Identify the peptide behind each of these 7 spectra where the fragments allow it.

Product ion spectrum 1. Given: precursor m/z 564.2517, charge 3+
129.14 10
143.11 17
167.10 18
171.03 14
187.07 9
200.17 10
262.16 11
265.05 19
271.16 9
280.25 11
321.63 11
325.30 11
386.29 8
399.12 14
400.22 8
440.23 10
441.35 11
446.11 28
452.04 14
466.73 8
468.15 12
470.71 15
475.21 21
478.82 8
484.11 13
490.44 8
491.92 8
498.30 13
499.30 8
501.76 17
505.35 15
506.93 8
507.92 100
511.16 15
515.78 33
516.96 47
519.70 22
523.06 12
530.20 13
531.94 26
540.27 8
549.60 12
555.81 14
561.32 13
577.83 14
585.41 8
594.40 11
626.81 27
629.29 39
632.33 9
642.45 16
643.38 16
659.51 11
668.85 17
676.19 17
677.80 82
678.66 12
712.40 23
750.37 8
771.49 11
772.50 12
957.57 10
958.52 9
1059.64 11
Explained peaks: y_2 (262.16), y_3 (399.12), y_3^2 (200.17), y_4 (498.30), y_5 (585.41), y_6 (642.45), y_6^2 (321.63), y_7 (771.49), y_7^2 (386.29), y_9 (957.57), y_10^2 (530.20), y_12^2 (629.29), y_13^2 (712.40), b_2 (171.03), a_2 (143.11), y_14^3 or y_15-H3PO4^3 (507.92)
Ranked matches:
- AVPS[Phospho]PTTGEEGSVHSR - medium
- AVPSPT[Phospho]TGEEGSVHSR - very low
- AVPSPTT[Phospho]GEEGSVHSR - very low
Too few site-determining ions to place the modification firmly.
Observed mass: 1689.733 Da

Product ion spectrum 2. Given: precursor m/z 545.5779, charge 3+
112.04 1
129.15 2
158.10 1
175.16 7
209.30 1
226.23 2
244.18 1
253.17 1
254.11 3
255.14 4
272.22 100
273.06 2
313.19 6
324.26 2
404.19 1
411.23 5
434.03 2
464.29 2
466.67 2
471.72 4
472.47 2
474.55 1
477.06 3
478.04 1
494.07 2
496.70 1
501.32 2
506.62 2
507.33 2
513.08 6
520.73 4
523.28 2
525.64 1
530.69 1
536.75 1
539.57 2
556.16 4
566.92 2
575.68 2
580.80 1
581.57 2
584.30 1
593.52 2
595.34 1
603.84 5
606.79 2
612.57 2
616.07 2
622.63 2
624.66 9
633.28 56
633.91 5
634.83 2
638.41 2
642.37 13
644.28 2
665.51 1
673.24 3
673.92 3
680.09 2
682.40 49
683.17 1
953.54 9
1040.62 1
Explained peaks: y_1 (175.16), y_2 (272.22), b_3 (411.23), b_8^2 (520.73), b_10^2 (624.66), b_11^2 (682.40), y_10-H2O^2 (603.84), b_3-H3PO4 (313.19), b_8-H3PO4^2 (471.72), b_11-H3PO4^2 (633.28), b_11-H2O^2 (673.24), prec-H3PO4^3 (513.08)
Ranked matches:
- SRS[Phospho]PNRFDAHDPR - fairly high
- S[Phospho]RSPNRFDAHDPR - very low
Too few site-determining ions to place the modification firmly.
Modifications: phosphorylation on S3
Formula: C64H100N25O24P
Observed mass: 1633.712 Da
Stretches of unproven order: S1-S3, P4-D8, A9-H10

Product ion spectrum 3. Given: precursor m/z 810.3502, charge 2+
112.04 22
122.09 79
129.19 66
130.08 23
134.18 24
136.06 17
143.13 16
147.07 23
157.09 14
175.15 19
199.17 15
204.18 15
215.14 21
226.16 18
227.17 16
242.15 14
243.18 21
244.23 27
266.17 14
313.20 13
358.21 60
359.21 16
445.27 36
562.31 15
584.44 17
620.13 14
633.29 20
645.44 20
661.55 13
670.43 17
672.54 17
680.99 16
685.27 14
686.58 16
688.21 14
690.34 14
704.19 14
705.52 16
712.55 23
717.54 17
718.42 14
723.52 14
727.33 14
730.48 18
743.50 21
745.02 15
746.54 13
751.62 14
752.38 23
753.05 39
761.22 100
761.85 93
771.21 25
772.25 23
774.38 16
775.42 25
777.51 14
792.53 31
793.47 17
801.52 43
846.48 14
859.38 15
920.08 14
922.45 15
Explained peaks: y_1 (147.07), y_2 (204.18), y_4 (358.21), y_5 (445.27), y_7 (645.44), y_8 (792.53), y_15^2 (746.54), b_2 (244.23), b_6 (562.31), y_1-H2O (129.19), y_3-H2O (243.18), b_2-H2O (226.16), b_3-H2O (313.20), b_8-H3PO4 (730.48), prec-H3PO4^2 (761.22), prec-H2O^2 (801.52), y_4 iso1 (359.21), y_8 iso1 (793.47)
Ranked matches:
- KDSGSSS[Phospho]VFAESPGGK - low
- KDS[Phospho]GSSSVFAESPGGK - very low
- KDSGS[Phospho]SSVFAESPGGK - very low
- KDSGSS[Phospho]SVFAESPGGK - very low
Too few site-determining ions to place the modification firmly.
Observed mass: 1618.686 Da

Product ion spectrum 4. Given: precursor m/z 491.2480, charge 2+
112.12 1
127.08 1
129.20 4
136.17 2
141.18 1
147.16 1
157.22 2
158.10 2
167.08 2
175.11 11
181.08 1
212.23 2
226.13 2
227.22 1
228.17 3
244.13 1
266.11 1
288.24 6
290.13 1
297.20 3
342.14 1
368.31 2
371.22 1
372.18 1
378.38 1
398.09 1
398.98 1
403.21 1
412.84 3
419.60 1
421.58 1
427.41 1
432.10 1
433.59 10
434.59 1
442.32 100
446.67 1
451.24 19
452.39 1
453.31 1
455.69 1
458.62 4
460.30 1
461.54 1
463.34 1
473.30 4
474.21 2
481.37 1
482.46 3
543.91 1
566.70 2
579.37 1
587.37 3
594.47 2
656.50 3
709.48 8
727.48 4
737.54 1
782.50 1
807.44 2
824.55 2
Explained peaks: y_1 (175.11), y_2 (288.24), y_5 (587.37), b_2 (228.17), y_6-H3PO4 (656.50), b_3-H3PO4 (297.20), b_7-H3PO4 (709.48), prec-H3PO4^2 (442.32)
Ranked matches:
- NIS[Phospho]KGNLR - fairly high
- RAS[Phospho]ALIDR - very low
The fragments do not clearly separate these candidates.
Modifications: phosphorylation on S3
Formula: C37H69N14O15P
Observed mass: 980.481 Da
Stretches of unproven order: N1-I2, K4-N6

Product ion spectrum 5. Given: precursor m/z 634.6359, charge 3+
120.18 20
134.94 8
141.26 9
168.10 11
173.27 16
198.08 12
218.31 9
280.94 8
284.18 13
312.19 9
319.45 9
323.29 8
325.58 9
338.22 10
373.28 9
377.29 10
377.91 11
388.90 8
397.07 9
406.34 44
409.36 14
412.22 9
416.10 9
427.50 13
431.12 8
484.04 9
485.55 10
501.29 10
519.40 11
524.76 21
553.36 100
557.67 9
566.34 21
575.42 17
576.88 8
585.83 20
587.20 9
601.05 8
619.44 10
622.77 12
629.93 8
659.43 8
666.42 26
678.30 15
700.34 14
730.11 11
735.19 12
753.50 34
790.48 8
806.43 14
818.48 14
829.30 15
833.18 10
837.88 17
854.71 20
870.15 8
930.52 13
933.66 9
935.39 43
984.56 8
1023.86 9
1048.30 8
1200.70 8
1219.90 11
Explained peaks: y_4 (406.34), y_5 (553.36), y_6 (666.42), y_7 (753.50), y_7^2 (377.29), b_7 (806.43), b_8 (935.39), b_9^2 (524.76), b_10^2 (575.42), b_6-H2O (659.43), b_10-H2O^2 (566.34), immonium F (120.18)
Ranked matches:
- T[Phospho]PTSPLEELTSLFSSGR - medium
- TPTS[Phospho]PLEELTSLFSSGR - very low
Too few site-determining ions to place the modification firmly.
Observed mass: 1900.886 Da

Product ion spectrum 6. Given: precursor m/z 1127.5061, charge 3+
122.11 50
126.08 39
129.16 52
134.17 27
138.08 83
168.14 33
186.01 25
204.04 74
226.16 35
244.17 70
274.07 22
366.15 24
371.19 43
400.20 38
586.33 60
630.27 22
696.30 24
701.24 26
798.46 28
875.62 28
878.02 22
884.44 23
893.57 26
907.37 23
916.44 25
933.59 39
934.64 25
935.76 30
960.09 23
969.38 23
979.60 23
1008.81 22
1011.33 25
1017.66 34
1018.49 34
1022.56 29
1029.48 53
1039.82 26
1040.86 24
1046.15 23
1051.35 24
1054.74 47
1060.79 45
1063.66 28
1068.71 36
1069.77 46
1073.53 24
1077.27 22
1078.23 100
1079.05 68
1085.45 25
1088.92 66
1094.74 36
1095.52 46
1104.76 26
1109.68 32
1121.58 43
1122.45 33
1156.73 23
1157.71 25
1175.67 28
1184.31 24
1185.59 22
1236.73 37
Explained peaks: none made
Ranked matches: none found
Observed mass: 3379.496 Da

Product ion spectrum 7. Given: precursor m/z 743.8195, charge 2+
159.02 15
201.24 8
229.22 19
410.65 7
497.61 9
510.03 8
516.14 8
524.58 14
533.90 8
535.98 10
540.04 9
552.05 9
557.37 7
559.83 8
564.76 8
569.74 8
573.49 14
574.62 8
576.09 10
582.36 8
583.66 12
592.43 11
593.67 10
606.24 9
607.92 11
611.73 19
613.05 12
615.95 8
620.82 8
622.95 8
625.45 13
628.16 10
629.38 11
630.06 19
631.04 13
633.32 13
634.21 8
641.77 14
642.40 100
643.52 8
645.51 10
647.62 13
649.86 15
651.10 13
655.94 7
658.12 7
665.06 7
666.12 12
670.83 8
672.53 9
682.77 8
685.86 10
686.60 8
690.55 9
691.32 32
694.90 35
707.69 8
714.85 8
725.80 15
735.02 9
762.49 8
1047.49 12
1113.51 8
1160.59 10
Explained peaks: y_6 (633.32), y_7 (762.49), y_10^2 (573.49), y_11^2 (630.06), b_2 (229.22), b_11^2 (642.40), y_10-H3PO4 (1047.49), y_11-H3PO4 (1160.59), y_11-H2O^2 (620.82), y_12-H3PO4^2 (645.51), a_2 (201.24), prec-H3PO4^2 (694.90), prec-H2O^2 (735.02)
Ranked matches:
- VELS[Phospho]ESEEDKGGK - medium
- VELSES[Phospho]EEDKGGK - very low
Too few site-determining ions to place the modification firmly.
Observed mass: 1485.624 Da

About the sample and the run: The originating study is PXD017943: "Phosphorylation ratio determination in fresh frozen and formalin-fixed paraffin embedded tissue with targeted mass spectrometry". Organism: Homo sapiens. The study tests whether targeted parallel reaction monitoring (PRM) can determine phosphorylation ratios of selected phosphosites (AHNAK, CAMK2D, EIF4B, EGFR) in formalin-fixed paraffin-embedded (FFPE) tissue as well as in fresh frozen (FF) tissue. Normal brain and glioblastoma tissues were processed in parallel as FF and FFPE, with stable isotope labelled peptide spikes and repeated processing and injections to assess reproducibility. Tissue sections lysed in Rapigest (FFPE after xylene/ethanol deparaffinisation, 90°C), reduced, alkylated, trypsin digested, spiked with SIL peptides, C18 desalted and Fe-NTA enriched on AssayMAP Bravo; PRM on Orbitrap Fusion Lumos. The measurements were made on Orbitrap Fusion Lumos. The fragment scans are low resolution (about ±0.5 m/z).